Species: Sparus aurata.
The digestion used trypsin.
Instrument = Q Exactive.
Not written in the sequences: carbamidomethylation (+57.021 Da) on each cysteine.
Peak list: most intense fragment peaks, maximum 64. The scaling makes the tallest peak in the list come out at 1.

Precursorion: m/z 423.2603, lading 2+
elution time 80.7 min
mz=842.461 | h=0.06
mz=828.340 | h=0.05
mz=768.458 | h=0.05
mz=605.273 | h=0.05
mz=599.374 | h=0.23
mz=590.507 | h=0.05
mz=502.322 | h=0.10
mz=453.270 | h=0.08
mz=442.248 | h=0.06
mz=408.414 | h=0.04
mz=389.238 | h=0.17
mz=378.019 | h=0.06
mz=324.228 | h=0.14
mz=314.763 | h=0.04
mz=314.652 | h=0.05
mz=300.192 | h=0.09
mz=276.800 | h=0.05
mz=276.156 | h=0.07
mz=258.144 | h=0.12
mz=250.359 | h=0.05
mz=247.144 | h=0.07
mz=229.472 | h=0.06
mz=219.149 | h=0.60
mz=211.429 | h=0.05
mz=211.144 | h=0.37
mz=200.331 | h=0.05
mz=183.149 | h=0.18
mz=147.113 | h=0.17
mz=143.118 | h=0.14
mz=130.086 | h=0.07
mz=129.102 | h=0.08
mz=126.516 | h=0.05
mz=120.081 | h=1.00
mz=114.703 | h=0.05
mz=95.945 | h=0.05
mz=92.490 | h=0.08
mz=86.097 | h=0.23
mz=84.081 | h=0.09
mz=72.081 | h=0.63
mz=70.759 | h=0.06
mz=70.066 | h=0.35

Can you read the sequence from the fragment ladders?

The precursor sits at m/z 423.2603 with charge 2+, so the neutral mass is 844.506 Da.

y series from the C-terminal end, starting value H2O + H+ (19.018):
y1 147.113: +128.095 = K
y2 276.156: +129.043 = E
y3 389.238: +113.082 = L/I
y4 502.322: +113.084 = L/I
y5 599.374: +97.052 = P
Going from the last y ion to the whole peptide (MH+): 246.14 = perhaps F + V (order unknown)

From these steps alone: (246.14 Da)PLLEK. Leu and Ile weigh the same, so both are written L.

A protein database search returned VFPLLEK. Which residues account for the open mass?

246.14 = VF (calculated 246.137)
Total: 844.506 Da calculated, 844.506 Da from the precursor.

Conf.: highly likely
Fragment assignments:
* 70.066 = imm(P)
* 72.081 = imm(V)
* 84.081 = imm(K-17)
* 86.097 = imm(L/I)
* 120.081 = imm(F)
* 129.102 = y1-18
* 130.086 = y1-17
* 147.113 = y1
* 183.149 = internal-PL-28
* 211.144 = internal-PL
* 219.149 = a2
* 247.144 = b2
* 258.144 = y2-18
* 276.156 = y2
* 300.192 = y5(2+)
* 324.228 = internal-PLL
* 389.238 = y3
* 453.270 = internal-PLLE
* 502.322 = y4
* 599.374 = y5